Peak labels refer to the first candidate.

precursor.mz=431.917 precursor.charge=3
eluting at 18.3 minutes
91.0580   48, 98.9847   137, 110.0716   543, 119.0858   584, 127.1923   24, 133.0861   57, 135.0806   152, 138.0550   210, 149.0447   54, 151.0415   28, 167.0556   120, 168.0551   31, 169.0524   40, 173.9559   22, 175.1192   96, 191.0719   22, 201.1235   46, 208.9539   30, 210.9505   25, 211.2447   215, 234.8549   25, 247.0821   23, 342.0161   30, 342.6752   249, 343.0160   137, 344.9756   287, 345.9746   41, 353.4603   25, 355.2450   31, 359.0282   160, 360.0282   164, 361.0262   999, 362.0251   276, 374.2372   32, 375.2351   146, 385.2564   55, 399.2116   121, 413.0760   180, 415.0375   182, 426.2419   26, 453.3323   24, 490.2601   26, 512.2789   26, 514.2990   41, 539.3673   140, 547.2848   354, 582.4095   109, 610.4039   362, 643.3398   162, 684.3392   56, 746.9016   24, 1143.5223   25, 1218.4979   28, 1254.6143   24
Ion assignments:
ion	m/z
y1	175.12
y3	375.24
y4	490.26
y5	547.28
y6	684.34
y6++	342.68
b3	355.25
b5	539.37
b6	610.40
b7++	374.24
a6	582.41
precursor-NH3+++	426.24
imm(H)	110.07
Call: RVVIAAHGN[+0.9840]SIR
Confidence: 0.99
Lower-ranked matches: none
PTMs: deamidation on N9; Chemical formula: C55H96N20O16; Theoretical neutral mass: 1292.7313 Da; Cleavages seen: 7 of 11; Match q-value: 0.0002; From protein: 2,3-bisphosphoglycerate-dependent phosphoglycerate mutase (gpmA, Q0KET8); Protein's organism: Cupriavidus necator; Neutral mass: 1292.729 Da; Residues whose order the peaks leave open: R1-V3, I4-A5, S10-I11

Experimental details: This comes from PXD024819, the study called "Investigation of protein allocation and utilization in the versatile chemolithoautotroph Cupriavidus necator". The sample comes from Cupriavidus necator H16. Recorded for this sample: strain: H16 (DSM 428); genome: GCA_000009285.2; material: whole cells; setting: chemostat steady state; medium: minimal medium, ammonium limitation (fructose carbon source); dilution rate: 0.20 per hour. Peptides were generated by digestion with trypsin. Data were collected with HCD fragmentation on Q Exactive HF.